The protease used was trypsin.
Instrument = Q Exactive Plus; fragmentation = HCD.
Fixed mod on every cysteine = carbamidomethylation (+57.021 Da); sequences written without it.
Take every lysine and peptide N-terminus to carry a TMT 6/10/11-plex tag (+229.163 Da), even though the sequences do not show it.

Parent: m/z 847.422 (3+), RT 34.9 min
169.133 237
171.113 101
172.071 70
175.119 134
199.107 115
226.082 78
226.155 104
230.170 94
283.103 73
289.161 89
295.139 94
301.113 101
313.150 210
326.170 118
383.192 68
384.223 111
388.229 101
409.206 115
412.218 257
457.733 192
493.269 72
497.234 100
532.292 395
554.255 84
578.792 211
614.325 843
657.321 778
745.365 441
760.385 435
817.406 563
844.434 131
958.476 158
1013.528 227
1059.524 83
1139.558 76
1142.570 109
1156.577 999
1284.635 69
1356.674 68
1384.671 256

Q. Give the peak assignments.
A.
175.119 → y1
289.161 → y2
388.229 → y3
614.325 → y5
745.365 → y6
844.434 → y7
958.476 → y8
1059.524 → y9
1156.577 → y10
578.792 → y10²⁺
1284.635 → y12
532.292 → b3
760.385 → b5
817.406 → b6
1013.528 → b8
1142.570 → b9
1384.671 → b12
1139.558 → y10-NH3
1356.674 → a12
171.113 → int. TP-CO
172.071 → int. NG
199.107 → int. TP
283.103 → int. ENG-H2O
295.139 → int. NTP-H2O
301.113 → int. ENG
313.150 → int. NTP
326.170 → int. PVE
383.192 → int. GPVE
412.218 → int. PTNV
497.234 → int. PVENG
230.170 → cleaved tag

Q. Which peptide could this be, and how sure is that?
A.
- SNTPMGPVENGAPTNVMPEVNR, probability 99%

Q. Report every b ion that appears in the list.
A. b3, b5, b6, b8, b9 and b12.